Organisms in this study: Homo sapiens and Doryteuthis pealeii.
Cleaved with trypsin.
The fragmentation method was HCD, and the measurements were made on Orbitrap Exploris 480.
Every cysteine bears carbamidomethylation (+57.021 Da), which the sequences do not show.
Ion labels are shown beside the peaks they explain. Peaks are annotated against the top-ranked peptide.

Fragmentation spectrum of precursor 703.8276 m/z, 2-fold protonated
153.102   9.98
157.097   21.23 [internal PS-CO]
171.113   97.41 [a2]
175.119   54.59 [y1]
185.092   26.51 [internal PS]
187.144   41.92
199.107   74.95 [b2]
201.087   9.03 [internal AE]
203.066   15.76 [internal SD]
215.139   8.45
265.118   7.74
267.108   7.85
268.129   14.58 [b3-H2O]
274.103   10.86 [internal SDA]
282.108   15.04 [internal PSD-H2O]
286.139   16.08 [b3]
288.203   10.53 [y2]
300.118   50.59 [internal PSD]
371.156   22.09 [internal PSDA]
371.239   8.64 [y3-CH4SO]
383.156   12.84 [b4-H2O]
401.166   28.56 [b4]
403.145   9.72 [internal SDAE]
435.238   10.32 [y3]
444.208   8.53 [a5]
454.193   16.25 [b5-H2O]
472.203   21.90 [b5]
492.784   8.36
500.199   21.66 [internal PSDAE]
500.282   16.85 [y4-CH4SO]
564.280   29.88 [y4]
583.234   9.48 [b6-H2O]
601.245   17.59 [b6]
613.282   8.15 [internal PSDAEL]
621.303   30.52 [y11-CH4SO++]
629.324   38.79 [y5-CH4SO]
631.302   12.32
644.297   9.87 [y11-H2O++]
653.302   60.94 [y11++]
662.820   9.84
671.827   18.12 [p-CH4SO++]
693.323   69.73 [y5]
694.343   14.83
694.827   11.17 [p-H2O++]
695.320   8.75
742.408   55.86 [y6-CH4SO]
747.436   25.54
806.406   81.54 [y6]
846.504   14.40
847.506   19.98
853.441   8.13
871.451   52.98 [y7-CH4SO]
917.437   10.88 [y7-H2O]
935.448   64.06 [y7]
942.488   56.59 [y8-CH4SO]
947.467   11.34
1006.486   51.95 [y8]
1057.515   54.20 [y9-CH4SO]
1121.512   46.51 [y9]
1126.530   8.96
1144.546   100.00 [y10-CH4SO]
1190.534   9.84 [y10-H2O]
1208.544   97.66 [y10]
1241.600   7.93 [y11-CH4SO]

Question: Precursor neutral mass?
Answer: 1405.641 Da, from (m/z − 1.00728) × 2.

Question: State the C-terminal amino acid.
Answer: Residue: arginine (R).

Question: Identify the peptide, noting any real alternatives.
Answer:
1) TPSDAELEEM(ox)IR (confidence 0.99)

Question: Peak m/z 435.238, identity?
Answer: Peak at m/z 435.238, assigned y3: the last 3 residues (MIR), charge 1+.

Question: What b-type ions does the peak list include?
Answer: b2, b3, b4, b5 and b6.

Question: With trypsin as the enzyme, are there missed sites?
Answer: There are none.